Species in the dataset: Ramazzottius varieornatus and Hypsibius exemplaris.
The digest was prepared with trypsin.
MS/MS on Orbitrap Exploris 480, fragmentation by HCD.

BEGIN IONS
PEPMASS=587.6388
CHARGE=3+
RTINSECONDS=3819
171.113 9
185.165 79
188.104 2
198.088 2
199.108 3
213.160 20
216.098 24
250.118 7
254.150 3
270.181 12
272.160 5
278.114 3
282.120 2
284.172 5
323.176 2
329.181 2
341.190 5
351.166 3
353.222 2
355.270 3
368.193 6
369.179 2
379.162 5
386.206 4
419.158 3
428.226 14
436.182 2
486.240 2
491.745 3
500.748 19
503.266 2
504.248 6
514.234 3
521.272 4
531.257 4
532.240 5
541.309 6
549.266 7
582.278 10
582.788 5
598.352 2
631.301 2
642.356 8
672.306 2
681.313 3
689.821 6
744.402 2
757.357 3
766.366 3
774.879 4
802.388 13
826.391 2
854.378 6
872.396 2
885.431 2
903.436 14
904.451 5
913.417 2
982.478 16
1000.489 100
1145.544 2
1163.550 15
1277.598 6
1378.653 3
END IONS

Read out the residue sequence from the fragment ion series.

The precursor m/z of 587.6388 at charge 3+ translates to a neutral mass of 1759.895 Da.

y series, read from the C-terminus, beginning at water plus a proton (19.018):
y2 284.172: +265.154 = a gap that fits H + K (order open)
y3 341.190: +57.018 = G
y4 428.226: +87.036 = S
y5 541.309: +113.083 = L/I
y6 642.356: +101.047 = T
y7 802.388: +160.032 = C(+57.02)
y8 903.436: +101.048 = T
y9 1000.489: +97.053 = P
y10 1163.550: +163.061 = Y
y11 1277.598: +114.048 = N
y12 1378.653: +101.055 = T
MH+ minus the last y ion: 382.25 = an open gap

From a start of one proton (1.007), the b ions read from the N-terminal end:
b2 213.160: +212.153 = a gap that fits L/I + V (order open)
b3 270.181: +57.021 = G
b(n) 598.352: +328.171 = an open gap

The complement of y 1378.653 lies 113.08 from b 270.181: L/I

That gives (212.153 Da)GLTNYPTC[Carbamidomethyl]TLSG(265.154 Da); these steps do not settle the rest. Mass does not tell L from I, so L stands for either.

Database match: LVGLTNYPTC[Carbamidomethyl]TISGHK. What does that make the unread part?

Gap 212.153 -> LV (212.152)
Gap 265.154 -> HK (265.154)
Calculated mass 1759.893 Da; observed 1759.895 Da.

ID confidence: 99%
Interpreted peaks:
internal GL	171.113
a2	185.165
internal TN-CO	188.104
internal TN-H2O	198.088
internal PT	199.108
b2	213.160
internal TN	216.098
internal NY-CO	250.118
internal GLT-H2O	254.150
b3	270.181
internal GLT	272.160
internal NY	278.114
internal SGH	282.120
y2	284.172
internal LTN	329.181
y3	341.190
internal TNY	379.162
internal GLTN	386.206
y4	428.226
y9-H2O++	491.745
y9++	500.748
y5	541.309
y10++	582.278
b6	598.352
y6	642.356
y12-NH3++	681.313
y12++	689.821
y14-NH3++	766.366
y14++	774.879
y7	802.388
y8-H2O	885.431
y8	903.436
y9-H2O	982.478
y9	1000.489
y10-H2O	1145.544
y10	1163.550
y11	1277.598
y12	1378.653